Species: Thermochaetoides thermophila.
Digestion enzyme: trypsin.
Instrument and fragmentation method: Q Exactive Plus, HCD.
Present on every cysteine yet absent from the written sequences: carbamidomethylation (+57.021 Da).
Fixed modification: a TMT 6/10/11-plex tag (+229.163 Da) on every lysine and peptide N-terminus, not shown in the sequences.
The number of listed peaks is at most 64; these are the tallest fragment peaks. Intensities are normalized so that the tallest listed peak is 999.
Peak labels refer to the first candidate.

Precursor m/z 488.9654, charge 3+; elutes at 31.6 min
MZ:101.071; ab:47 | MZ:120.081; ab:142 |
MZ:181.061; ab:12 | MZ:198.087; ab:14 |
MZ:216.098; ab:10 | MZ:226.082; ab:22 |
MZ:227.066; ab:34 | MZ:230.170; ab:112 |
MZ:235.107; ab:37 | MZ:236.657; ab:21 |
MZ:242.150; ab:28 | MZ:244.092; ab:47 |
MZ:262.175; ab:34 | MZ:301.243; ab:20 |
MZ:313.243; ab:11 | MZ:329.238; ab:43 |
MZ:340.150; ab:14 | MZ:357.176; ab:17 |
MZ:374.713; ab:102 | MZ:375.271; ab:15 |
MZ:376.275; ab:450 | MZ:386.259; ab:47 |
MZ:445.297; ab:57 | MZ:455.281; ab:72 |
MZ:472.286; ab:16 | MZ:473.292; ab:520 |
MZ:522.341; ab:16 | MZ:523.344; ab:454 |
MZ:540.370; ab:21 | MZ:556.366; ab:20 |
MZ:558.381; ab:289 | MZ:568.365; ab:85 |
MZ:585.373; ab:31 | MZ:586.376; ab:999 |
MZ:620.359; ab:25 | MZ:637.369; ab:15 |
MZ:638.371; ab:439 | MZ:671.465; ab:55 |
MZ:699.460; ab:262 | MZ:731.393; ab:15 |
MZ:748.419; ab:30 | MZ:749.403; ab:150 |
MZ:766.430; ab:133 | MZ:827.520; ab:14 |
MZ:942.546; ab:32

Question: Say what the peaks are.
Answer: {"y1": 376.28, "y2": 523.34, "y2++": 262.18, "y3": 638.37, "y4": 766.43, "b1": 329.24, "b2": 386.26, "b3": 473.29, "b4": 586.38, "b5": 699.46, "b6": 827.52, "b7": 942.55, "y3-H2O": 620.36, "y4-H2O": 748.42, "y4-NH3": 749.40, "y4-H2O++": 374.71, "b3-H2O": 455.28, "b4-H2O": 568.37, "a1": 301.24, "a3": 445.30, "a4": 558.38, "a5": 671.47, "int. QD-CO": 216.10, "int. LQ": 242.15, "int. QD": 244.09, "int. LQD": 357.18, "imm. Q": 101.07, "imm. F": 120.08, "whole tag": 230.17}

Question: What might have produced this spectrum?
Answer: VGSLLQDFK
Assignment confidence: almost certain
Alternative assignments: n/a